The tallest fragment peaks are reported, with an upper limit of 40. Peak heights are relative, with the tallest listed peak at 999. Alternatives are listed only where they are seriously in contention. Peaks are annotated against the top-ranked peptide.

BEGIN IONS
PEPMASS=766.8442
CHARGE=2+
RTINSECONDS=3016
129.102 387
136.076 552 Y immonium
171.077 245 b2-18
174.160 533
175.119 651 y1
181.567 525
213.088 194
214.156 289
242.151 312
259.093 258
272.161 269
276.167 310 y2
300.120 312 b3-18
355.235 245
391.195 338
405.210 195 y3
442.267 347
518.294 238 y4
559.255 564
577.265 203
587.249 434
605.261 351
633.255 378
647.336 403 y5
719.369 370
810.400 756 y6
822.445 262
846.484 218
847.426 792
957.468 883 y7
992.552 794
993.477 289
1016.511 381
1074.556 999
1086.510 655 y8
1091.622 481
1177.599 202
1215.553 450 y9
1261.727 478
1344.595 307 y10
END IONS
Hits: {"STEEEFYELETR": 0.99}
Precursor error: +3.9 ppm; Share of listed intensity explained: 35%; Backbone bonds with an ion: 10 of 11; Protein match: MAP kinase kinase kinase SSK2 (SSK2, P53599); Observed mass: 1531.674 Da

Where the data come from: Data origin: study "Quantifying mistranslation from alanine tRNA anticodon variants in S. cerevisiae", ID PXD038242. Taxon: Saccharomyces cerevisiae. Conditions of this sample: material: cells; medium: medium lacking leucine and uracil. Protease: trypsin. Spectra from Orbitrap Eclipse, fragmentation method HCD.